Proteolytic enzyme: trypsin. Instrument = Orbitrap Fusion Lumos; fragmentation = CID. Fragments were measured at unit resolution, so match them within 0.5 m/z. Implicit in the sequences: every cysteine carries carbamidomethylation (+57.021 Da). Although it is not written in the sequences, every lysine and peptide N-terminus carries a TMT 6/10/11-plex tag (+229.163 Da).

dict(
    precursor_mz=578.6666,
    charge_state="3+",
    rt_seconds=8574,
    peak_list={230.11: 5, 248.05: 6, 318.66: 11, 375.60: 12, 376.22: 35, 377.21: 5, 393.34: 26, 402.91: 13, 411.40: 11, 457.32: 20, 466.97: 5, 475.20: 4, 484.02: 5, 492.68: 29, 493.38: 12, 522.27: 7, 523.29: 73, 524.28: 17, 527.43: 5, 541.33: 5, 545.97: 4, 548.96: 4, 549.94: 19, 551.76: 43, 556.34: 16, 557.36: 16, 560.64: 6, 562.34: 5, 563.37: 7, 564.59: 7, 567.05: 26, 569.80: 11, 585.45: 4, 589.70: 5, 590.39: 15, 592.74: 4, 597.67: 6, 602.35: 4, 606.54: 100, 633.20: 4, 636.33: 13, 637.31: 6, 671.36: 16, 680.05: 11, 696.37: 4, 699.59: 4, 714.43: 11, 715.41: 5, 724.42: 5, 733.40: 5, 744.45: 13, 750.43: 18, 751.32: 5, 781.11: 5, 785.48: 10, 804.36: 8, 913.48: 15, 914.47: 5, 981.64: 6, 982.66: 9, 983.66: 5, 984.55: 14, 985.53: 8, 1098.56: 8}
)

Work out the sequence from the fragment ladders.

A precursor at m/z 578.6666 with charge 3+ means a neutral mass of 1732.978 Da.

With water plus a proton (19.018) as the starting point, the y ladder from the C-terminus reads:
y1 376.22: +357.20 = K(+229.16)
y2 523.29: +147.07 = tentatively F, or M(+15.99)
y3 636.33: +113.04 = L/I
y4 750.43: +114.10 = N
The gap from the last y ion to the whole peptide (MH+) is 983.56, which corresponds to residues not identified by this step

b series from the N-terminal end, starting value H+ (1.007):
b ion 585.45: +584.44 = residues not identified by this step
b ion 714.43: +128.98 = E
b ion 785.48: +71.05 = A
b ion 913.48: +128.00 = Q
b ion 984.55: +71.07 = A
b ion 1098.56: +114.01 = N
Mass difference, last b ion to MH+ minus H2O: 617.41 = residues not identified by this step

Together the steps give {584.44}EAQANL{147.07}K, with each open stretch written as its mass. Any L could be I.

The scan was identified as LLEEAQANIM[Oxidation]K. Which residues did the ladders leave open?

584.44: [TMT6plex]-LLE, 584.374 by calculation
147.07: M[Oxidation], 147.035 by calculation
Its calculated mass is 1732.980 Da, and the precursor gives 1732.978.

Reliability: very high, 99%
Assigned peaks: {"y3^2": 318.66, "y4^2": 375.60, "y1": 376.22, "y1+i": 377.21, "b5^2": 393.34, "y5^2": 411.40, "b6^2": 457.32, "y6^2": 475.20, "b7^2": 492.68, "y2": 523.29, "y2+i": 524.28, "b8^2": 549.94, "a3": 557.36, "b3": 585.45, "b9^2": 606.54, "y3": 636.33, "y3+i": 637.31, "b10^2": 680.05, "b4": 714.43, "b4+i": 715.41, "y4-NH3": 733.40, "y4": 750.43, "y4+i": 751.32, "b5": 785.48, "b6": 913.48, "b6+i": 914.47, "b7": 984.55, "b7+i": 985.53, "b8": 1098.56}